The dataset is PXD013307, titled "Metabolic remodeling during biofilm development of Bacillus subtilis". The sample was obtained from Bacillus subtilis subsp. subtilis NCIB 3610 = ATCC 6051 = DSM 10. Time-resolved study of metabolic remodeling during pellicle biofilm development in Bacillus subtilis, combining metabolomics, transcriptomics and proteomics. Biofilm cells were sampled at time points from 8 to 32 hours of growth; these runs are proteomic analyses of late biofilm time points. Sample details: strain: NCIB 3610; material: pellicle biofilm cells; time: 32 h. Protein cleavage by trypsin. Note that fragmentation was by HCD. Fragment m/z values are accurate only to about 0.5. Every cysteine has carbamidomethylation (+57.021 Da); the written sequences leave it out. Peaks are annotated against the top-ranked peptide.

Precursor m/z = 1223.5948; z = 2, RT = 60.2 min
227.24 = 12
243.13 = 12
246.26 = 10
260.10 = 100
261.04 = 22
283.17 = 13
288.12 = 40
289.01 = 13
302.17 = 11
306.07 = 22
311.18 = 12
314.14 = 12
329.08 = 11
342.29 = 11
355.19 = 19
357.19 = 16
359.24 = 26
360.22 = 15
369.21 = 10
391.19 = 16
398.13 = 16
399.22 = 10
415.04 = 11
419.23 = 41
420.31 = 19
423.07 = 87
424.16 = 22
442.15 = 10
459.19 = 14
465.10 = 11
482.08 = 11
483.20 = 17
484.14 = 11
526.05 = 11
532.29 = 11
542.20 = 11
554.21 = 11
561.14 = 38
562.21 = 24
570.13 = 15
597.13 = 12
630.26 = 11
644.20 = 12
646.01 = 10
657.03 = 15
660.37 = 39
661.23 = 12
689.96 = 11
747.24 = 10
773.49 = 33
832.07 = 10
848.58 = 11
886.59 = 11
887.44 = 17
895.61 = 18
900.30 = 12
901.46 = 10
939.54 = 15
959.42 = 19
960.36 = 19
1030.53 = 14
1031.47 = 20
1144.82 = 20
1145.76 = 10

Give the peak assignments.
| m/z | ion |
|---|---|
| 243.13 | b2-NH3 |
| 246.26 | y2 |
| 260.10 | b2 |
| 342.29 | y3-NH3 |
| 359.24 | y3 |
| 423.07 | b3 |
| 424.16 | b3 M+1 |
| 542.20 | a4 |
| 561.14 | y5 |
| 570.13 | b4 |
| 660.37 | y6 |
| 661.23 | y6 M+1 |
| 773.49 | y7 |
| 895.61 | y15++ |
| 959.42 | y8 |
| 1030.53 | y9 |

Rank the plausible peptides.
  MQYFSPEQQYNAWIVSDLVK: 99%

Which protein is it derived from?
Uncharacterized protein YfmB (yfmB, O34626), residues 1 to 20.